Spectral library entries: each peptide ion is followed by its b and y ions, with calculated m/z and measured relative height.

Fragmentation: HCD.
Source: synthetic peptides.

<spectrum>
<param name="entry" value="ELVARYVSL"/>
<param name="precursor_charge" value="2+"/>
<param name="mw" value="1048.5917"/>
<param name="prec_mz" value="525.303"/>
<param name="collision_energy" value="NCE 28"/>
<mz_array>132.102 219.134 243.134 318.202 342.202 366.706 404.240 413.239 416.240 459.756 460.782 481.266 569.341 637.367 708.404 732.404 807.472 831.472 918.504 920.556</mz_array>
<intensity_array>359 999 405 18 42 12 61 6 6 8 7 8 39 163 748 94 976 402 140 31</intensity_array>
<ann>"y1" "y2" "b2" "y3" "b3" "b6++" "y7++" "b4" "b7++" "b8++" "y8++" "y4" "b5" "y5" "y6" "b6" "y7" "b7" "b8" "y8"</ann>
</spectrum>

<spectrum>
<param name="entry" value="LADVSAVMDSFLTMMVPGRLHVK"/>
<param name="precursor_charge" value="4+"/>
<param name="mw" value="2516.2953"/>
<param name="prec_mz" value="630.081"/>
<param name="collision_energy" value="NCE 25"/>
<mz_array>147.113 185.128 300.155 403.753 423.570 453.288 518.808 557.293 584.328 621.321 634.852 656.361 691.394 764.928 806.500 808.444 865.958 902.429 931.478 981.012 989.461 1016.531 1136.529</mz_array>
<intensity_array>106 187 145 111 80 61 197 229 445 128 999 327 735 387 222 197 609 76 504 156 89 181 61</intensity_array>
<ann>"y1" "b2" "b3" "y7++" "y11+++" "y8++" "y9++" "b6" "y10++" "y16+++" "y11++" "b7" "y12++" "y13++" "y7" "y14++" "y15++" "b9" "y16++" "y17++" "b10" "y18++" "b11"</ann>
</spectrum>

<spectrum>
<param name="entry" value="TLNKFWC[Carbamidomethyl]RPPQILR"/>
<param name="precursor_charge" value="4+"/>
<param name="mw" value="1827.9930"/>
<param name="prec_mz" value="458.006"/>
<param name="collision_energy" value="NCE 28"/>
<mz_array>175.119 201.147 215.139 229.142 288.203 329.182 362.229 401.287 409.226 440.280 457.277 458.248 500.947 520.295 538.961 553.782 576.656 604.345 613.335 626.398 686.869 714.864 723.451 750.916 807.938</mz_array>
<intensity_array>55 5 107 4 18 4 21 30 12 44 4 152 161 275 999 5 367 18 570 6 805 7 33 70 16</intensity_array>
<ann>"y1" "y3++" "b2" "b4++" "y2" "b3" "y6++" "y3" "y9+++" "y7++" "b4" "y10+++" "y11+++" "y8++" "y12+++" "b8++" "y13+++" "b5" "y9++" "y5" "y10++" "b11++" "y6" "y11++" "y12++"</ann>
</spectrum>

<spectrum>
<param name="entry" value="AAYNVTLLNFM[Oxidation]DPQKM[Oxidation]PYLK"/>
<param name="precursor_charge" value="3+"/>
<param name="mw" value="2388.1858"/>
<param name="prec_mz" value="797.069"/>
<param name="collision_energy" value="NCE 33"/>
<mz_array>143.081 147.113 260.197 306.145 420.188 510.781 519.256 520.313 620.304 641.812 667.348 715.346 772.368 828.910 885.452 935.976 985.510 1020.555 1135.582</mz_array>
<intensity_array>114 350 600 326 232 83 290 999 89 96 364 255 327 354 114 493 119 750 97</intensity_array>
<ann>"b2" "y1" "y2" "b3" "b4" "y8++" "b5" "y4" "b6" "y10++" "y5" "y11++" "y12++" "y13++" "y14++" "y15++" "y16++" "y8" "y9"</ann>
</spectrum>

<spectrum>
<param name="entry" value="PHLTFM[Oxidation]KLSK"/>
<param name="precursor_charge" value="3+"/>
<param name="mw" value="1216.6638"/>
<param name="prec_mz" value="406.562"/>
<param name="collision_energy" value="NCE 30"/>
<mz_array>147.113 174.118 225.129 234.145 235.119 238.166 311.683 347.229 348.203 372.181 435.741 449.251 475.324 492.283 536.286 560.813 596.319 622.359 743.354 769.428 870.475 983.559</mz_array>
<intensity_array>230 8 43 399 999 37 32 313 104 13 154 153 243 113 45 141 157 137 17 139 169 37</intensity_array>
<ann>"y1" "y3++" "b4++" "y2" "b2" "y4++" "y5++" "y3" "b3" "b6++" "y7++" "b4" "y4" "y8++" "b9++" "y9++" "b5" "y5" "b6" "y6" "y7" "y8"</ann>
</spectrum>

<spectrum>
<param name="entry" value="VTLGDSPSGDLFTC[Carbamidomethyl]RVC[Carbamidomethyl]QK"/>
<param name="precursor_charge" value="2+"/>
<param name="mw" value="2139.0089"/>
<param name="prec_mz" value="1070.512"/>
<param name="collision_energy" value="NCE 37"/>
<mz_array>201.123 435.202 784.371 850.402 951.450 1098.518 1211.602 1326.629 1383.651 1470.683 1567.736 1654.768 1826.816</mz_array>
<intensity_array>580 349 279 291 620 688 887 286 462 511 999 266 236</intensity_array>
<ann>"b2" "y3" "y13++" "y6" "y7" "y8" "y9" "y10" "y11" "y12" "y13" "y14" "y16"</ann>
</spectrum>

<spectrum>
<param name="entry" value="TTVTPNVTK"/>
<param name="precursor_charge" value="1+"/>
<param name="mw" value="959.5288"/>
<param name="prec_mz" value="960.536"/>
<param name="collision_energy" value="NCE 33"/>
<mz_array>147.113 203.103 248.160 302.171 347.229 403.219 461.272 558.325 614.314 659.372 713.383 758.441 859.488</mz_array>
<intensity_array>16 62 77 58 110 117 59 999 31 175 59 37 23</intensity_array>
<ann>"y1" "b2" "y2" "b3" "y3" "b4" "y4" "y5" "b6" "y6" "b7" "y7" "y8"</ann>
</spectrum>

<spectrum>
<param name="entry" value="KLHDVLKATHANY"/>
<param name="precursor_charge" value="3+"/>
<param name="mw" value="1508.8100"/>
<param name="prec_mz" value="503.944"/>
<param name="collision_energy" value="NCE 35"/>
<mz_array>182.081 242.186 247.640 296.124 353.716 379.245 402.704 417.763 459.246 494.272 508.780 572.335 593.341 605.268 607.854 634.823 664.875 676.305 691.365 706.425 804.400 1131.579</mz_array>
<intensity_array>999 74 49 89 33 35 32 40 40 158 36 120 95 39 71 113 41 83 62 81 102 33</intensity_array>
<ann>"y1" "b2" "b4++" "y2" "b6++" "b3" "y7++" "b7++" "y8++" "b4" "y9++" "b10++" "b5" "y5" "b11++" "y11++" "b12++" "y6" "y12++" "b6" "y7" "y10"</ann>
</spectrum>

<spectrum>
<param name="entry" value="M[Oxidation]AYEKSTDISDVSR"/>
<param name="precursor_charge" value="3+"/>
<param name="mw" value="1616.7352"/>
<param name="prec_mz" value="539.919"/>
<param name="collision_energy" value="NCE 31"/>
<mz_array>175.119 219.080 238.627 262.151 282.143 338.685 361.219 363.660 382.143 414.184 446.722 471.697 476.246 490.238 511.186 528.239 554.286 563.278 571.755 618.807 629.269 676.362 700.339 722.319 726.313 735.857 791.389 827.360 892.437 942.387 979.469 1055.471 1107.564 1236.607 1257.530</mz_array>
<intensity_array>74 138 3 83 29 19 320 6 65 14 7 95 302 11 26 27 144 999 6 49 5 219 143 4 22 79 140 8 61 145 136 7 22 6 3</intensity_array>
<ann>"y1" "b2" "y4++" "y2" "y5++" "y6++" "y3" "b6++" "b3" "b7++" "y8++" "b8++" "y4" "y9++" "b4" "b9++" "y10++" "y5" "b10++" "y11++" "b11++" "y6" "y12++" "b13++" "b6" "y13++" "y7" "b7" "y8" "b8" "y9" "b9" "y10" "y11" "b11"</ann>
</spectrum>

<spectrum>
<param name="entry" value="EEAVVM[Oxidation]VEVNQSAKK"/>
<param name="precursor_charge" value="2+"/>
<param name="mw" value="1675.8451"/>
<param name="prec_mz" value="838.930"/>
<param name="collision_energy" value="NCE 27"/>
<mz_array>147.113 330.130 429.198 433.277 528.266 575.300 624.834 674.369 675.378 709.887 774.409 903.489 1002.558 1149.593 1248.662</mz_array>
<intensity_array>153 630 646 111 145 209 442 512 151 709 171 766 809 999 938</intensity_array>
<ann>"y1" "b3" "b4" "y4" "b5" "y10++" "y11++" "y12++" "y6" "y13++" "y14++" "y8" "y9" "y10" "y11"</ann>
</spectrum>

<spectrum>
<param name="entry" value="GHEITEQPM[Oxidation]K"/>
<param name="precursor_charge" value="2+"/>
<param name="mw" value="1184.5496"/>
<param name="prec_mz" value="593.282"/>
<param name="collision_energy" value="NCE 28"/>
<mz_array>147.113 195.088 324.130 391.201 437.214 519.260 564.771 648.302 749.350 795.363 862.434 991.477</mz_array>
<intensity_array>189 999 627 451 238 75 112 85 384 304 321 726</intensity_array>
<ann>"y1" "b2" "b3" "y3" "b4" "y4" "y9++" "y5" "y6" "b7" "y7" "y8"</ann>
</spectrum>

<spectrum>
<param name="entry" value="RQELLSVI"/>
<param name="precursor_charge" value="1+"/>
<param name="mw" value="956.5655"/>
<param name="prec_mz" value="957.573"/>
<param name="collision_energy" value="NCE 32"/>
<mz_array>285.167 414.210 640.378 727.410 826.478</mz_array>
<intensity_array>410 999 392 495 703</intensity_array>
<ann>"b2" "b3" "b5" "b6" "b7"</ann>
</spectrum>